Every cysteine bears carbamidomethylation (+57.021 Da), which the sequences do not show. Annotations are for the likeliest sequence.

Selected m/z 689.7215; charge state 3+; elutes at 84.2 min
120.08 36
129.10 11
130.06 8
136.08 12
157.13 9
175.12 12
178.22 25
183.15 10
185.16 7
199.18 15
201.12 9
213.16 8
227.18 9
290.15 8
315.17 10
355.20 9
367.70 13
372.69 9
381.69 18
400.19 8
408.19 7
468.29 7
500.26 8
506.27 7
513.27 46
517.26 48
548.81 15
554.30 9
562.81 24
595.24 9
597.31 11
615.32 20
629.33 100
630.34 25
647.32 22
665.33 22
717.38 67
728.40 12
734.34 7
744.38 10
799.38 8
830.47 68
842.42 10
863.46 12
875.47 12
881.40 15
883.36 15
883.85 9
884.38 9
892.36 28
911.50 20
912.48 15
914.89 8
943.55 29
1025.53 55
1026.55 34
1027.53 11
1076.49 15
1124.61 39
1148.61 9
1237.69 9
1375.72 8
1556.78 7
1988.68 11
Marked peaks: 830.47 -> y8, 717.38 -> y7, 1025.53 -> b9, 517.26 -> y5, 513.27 -> b9++, 1124.61 -> b10, 943.55 -> y9, 630.34 -> y6, 562.81 -> b10++, 911.50 -> b8, 912.48 -> y17-NH3++, 199.18 -> a2, 129.10 -> y1-H2O, 227.18 -> b2, 201.12 -> y2-NH3, 554.30 -> b10-NH3++, 1237.69 -> b11, 213.16 -> int(VL), 185.16 -> int(VL-CO)
Matches:
* ILQRDDGLNVLLSIPDSAK, 90%
Formula: C90H155N25O30 | Calculated monoisotopic mass: 2066.1372 Da | Intensity explained: 44% | Cleavages seen: 8 of 18 | Precursor neutral mass: 2066.143 Da

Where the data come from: The digestion used trypsin. Spectra from Orbitrap Fusion Lumos, fragmentation method HCD.